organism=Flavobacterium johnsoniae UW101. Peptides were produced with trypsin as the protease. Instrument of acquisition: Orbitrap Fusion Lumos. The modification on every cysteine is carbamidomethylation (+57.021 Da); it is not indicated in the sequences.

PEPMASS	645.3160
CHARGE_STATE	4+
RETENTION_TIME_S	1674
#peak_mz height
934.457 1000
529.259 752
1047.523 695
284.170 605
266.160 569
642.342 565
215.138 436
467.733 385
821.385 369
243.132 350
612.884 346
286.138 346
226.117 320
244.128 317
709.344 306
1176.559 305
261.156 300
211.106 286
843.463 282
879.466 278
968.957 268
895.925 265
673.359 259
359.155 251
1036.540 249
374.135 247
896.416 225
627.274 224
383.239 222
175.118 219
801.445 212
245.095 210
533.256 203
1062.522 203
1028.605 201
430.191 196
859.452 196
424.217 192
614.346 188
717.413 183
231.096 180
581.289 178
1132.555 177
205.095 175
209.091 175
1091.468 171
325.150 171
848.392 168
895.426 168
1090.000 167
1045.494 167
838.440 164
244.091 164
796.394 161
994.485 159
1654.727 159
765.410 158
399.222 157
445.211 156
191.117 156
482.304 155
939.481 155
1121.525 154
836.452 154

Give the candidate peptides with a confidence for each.
DKDAVIFAENDKTHDSFYVVHK
Confidence: firm, 99%

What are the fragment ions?
226.117 (b2-H2O), 244.128 (b2), 266.160 (y2-H2O), 284.170 (y2), 286.138 (int. DAV), 359.155 (b3), 383.239 (y3), 399.222 (int. DAVI), 430.191 (b4), 482.304 (y4), 529.259 (b5), 614.346 (a6), 642.342 (b6), 879.466 (y7), 895.426 (y15++), 895.925 (y15++ iso1), 968.957 (y16++), 994.485 (y8), 1090.000 (b19-NH3++)

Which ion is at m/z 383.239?
Peak at m/z 383.239, assigned y3: the last 3 residues (VHK), charge 1+.

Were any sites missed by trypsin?
Missed cleavage count: 2; located after K2 and K12.

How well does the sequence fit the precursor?
m/z (calc) = 645.3198; error = -5.8 ppm.

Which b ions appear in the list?
b2, b3, b4, b5 and b6.